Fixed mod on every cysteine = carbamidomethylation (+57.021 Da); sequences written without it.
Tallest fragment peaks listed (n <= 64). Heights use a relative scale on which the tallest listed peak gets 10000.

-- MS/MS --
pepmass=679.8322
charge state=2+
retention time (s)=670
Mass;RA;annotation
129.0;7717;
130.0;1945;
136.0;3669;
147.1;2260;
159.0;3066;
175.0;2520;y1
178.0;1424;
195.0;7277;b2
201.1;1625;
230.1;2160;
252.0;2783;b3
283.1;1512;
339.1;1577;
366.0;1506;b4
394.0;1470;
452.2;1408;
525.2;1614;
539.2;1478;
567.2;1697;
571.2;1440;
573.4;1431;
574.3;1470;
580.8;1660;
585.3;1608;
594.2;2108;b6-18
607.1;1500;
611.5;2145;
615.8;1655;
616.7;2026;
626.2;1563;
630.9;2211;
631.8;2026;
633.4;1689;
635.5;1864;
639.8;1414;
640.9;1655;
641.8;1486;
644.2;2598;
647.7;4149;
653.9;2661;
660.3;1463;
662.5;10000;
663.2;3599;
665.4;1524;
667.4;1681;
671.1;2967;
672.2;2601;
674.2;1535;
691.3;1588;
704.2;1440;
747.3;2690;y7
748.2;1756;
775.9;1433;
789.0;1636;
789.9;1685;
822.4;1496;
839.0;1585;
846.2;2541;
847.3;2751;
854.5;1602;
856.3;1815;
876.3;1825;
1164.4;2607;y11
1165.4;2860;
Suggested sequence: GHGNFVNSVQGSR
Certainty: very high, 99%
Theoretical neutral mass: 1357.6487 Da
Precursor mass error: +0.8 ppm
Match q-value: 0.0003
From protein: U5 small nuclear ribonucleoprotein 40 kDa protein (Dmel\CG3436, Q9VPL0)
Protein positions: 138-150
Measured neutral mass: 1357.650 Da

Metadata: Organisms in this study: Drosophila melanogaster and Homo sapiens. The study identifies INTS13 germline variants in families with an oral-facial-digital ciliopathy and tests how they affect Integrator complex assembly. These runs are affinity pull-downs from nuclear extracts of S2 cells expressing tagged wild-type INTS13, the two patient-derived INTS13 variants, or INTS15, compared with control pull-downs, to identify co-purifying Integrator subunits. Experimental condition: strain: S2. Peptides were generated by digestion with trypsin. MS instrument: Orbitrap Fusion. Fragment m/z values are accurate only to about 0.5.